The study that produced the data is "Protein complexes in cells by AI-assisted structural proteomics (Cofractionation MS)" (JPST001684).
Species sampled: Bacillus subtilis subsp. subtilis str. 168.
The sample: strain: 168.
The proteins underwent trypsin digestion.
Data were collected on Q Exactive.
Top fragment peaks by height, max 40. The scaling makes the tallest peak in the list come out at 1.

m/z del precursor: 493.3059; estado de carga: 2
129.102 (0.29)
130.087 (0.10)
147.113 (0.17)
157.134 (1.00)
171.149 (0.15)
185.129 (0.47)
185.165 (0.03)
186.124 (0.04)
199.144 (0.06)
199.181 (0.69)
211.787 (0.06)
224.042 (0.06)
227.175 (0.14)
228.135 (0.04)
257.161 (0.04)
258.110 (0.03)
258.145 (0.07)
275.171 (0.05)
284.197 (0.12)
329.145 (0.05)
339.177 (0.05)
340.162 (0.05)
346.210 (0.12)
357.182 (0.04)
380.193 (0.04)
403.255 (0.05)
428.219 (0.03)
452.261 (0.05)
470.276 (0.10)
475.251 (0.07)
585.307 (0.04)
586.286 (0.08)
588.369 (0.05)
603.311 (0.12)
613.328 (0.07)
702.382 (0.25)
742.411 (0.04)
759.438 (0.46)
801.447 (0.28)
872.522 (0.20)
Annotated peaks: y1 147.113 | y3 403.255 | y5 588.369 | y7 759.438 | y8 872.522 | b2 227.175 | b3 284.197 | y1-H2O 129.102 | y1-NH3 130.087 | y7-NH3 742.411 | a2 199.181
Peptide: ILGNGKLE(+14.02)K
Confidence in the match: weak